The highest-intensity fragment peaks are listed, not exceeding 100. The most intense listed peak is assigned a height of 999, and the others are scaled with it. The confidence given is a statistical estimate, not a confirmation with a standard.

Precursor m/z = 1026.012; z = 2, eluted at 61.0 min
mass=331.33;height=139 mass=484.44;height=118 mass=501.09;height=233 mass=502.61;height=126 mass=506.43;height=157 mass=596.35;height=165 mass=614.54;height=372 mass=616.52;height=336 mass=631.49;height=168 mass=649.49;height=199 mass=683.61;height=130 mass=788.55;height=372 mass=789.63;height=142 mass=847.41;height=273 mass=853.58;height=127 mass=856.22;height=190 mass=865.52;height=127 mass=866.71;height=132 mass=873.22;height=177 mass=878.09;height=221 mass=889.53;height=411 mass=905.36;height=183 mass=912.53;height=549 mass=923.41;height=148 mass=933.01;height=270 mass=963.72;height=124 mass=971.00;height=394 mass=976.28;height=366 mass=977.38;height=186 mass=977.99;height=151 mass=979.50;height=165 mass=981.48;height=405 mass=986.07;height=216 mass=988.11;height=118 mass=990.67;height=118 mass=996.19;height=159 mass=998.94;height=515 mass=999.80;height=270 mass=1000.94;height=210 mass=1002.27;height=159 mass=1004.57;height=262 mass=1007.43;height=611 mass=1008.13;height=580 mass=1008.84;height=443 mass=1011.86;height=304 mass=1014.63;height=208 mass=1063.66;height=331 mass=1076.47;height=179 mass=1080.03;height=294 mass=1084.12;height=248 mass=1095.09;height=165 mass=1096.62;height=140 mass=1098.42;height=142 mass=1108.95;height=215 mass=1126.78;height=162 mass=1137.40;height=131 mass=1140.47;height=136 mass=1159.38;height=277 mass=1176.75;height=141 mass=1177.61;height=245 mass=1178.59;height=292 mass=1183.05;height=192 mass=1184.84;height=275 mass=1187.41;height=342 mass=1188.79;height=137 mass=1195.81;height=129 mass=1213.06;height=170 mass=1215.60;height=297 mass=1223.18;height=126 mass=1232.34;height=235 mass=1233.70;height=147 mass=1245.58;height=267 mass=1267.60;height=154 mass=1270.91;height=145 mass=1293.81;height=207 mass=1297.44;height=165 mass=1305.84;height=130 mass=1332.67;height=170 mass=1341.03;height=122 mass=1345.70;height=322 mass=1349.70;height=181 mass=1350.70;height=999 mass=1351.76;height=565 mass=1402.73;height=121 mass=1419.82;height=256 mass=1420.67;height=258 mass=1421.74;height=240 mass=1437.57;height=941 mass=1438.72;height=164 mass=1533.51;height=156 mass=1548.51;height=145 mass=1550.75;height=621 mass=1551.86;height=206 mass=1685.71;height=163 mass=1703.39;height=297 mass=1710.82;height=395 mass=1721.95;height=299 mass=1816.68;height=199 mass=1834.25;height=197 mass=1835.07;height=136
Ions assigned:
1350.70 → y13
1437.57 → y14 or b13
1550.75 → y15 or b14
1351.76 → y13 iso1
912.53 → y17++
889.53 → y8
1710.82 → y16
788.55 → y7
614.54 → y6
976.28 → y9
1063.66 → y10
1178.59 → y11
1245.58 → b12-H2O
1420.67 → b13-NH3 or y14-NH3
501.09 → b4 or y5
1293.81 → y12
856.22 → y16++ or b8-NH3
977.38 → y9 iso1
1332.67 → y13-H2O
596.35 → b5-H2O or y6-H2O
789.63 → y7 iso1
331.33 → y3
484.44 → y5-NH3 or b4-NH3
ID: QVIC[Carbamidomethyl]LSGDDSSTC[Propionamide]IGILAK
Assignment confidence: leaning, 70%
Measured neutral mass: 2050.009 Da

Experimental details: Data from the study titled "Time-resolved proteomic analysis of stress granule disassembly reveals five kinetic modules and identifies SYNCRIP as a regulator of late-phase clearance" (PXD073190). The specimen is from Homo sapiens. Sample details: strain: HEK293T; material: stress granule cores (cells); genotype: Halo-FLAG-G3BP1 expression; treatment: sodium arsenite stress then recovery, VL1 UV crosslinking; dose: 300 µM arsenite, 30 min; extract: anti-FLAG immunoprecipitation of G3BP1-proximal proteins. Digestion enzyme: trypsin. MS instrument: LTQ Orbitrap | fragmentation: CID. MS2 resolution: low (0.5 m/z tolerance).